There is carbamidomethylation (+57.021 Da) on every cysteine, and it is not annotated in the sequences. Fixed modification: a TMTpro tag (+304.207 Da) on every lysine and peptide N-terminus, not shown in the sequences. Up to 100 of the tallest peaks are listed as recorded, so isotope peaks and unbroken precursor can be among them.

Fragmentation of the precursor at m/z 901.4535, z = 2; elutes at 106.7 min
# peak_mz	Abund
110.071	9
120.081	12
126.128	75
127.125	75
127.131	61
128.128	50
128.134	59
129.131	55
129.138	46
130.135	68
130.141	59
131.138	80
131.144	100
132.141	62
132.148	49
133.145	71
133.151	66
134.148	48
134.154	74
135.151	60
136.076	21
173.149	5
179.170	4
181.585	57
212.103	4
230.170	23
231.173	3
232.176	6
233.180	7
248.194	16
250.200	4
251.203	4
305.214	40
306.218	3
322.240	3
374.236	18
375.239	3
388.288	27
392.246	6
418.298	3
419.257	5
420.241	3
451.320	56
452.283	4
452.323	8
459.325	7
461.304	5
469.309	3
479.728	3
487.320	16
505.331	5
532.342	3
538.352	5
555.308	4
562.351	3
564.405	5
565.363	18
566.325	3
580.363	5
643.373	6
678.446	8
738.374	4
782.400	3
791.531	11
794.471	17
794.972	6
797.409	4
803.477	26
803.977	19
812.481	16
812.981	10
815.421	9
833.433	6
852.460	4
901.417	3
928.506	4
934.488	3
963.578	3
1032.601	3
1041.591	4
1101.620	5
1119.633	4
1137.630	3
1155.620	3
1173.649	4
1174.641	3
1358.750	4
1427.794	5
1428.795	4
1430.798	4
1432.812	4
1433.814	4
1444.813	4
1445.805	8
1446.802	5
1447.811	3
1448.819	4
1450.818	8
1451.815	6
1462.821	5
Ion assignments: 451.320 [y1]; 565.363 [y2]; 678.446 [y3]; 791.531 [y4]; 963.578 [y6]; 392.246 [b1]; 505.331 [b2]; 1032.601 [y7-H3PO4]; 487.320 [b2-H2O]; 852.460 [p-H3PO4 2+]; 305.214 [whole tag]; 126.128 [reporter ion]; 127.125 [reporter ion]; 127.131 [reporter ion]; 128.128 [reporter ion]; 128.134 [reporter ion]; 129.131 [reporter ion]; 129.138 [reporter ion]; 130.135 [reporter ion]; 130.141 [reporter ion]; 131.138 [reporter ion]; 131.144 [reporter ion]; 132.141 [reporter ion]; 132.148 [reporter ion]; 133.145 [reporter ion]; 133.151 [reporter ion]; 134.148 [reporter ion]; 134.154 [reporter ion]; 135.151 [reporter ion]; 306.218 [whole tag isotope]; 452.323 [y1 isotope]
Ranking:
1. SIS(ph)S(ph)GDLLNK [0.80]
2. S(ph)ISS(ph)GDLLNK [0.20]
Same sequence; the site is what is uncertain.
From protein: Uncharacterized protein (PF3D7_0924400, Q8I2R3) | Residues: 1154-1163 | Taxon: Plasmodium falciparum

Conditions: Biological source: Plasmodium falciparum 3D7. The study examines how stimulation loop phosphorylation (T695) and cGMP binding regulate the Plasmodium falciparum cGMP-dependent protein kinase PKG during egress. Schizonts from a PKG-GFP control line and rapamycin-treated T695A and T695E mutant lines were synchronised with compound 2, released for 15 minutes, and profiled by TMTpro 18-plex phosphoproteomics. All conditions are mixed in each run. Conditions of this sample: strain: 3D7; material: schizonts; treatment: compound 2 for 2 h then washout for 15 min; extract: phosphopeptides (SMOAC TiO2 and Fe-NTA), high pH reversed-phase fraction; tmt mix: PKG-GFP control, pkg T695A and pkg T695E lines (rapamycin treated), 3 biological x 2 technical replicates; fraction: 4. Digest: trypsin. Precursors were fragmented using HCD; instrument: Orbitrap Eclipse.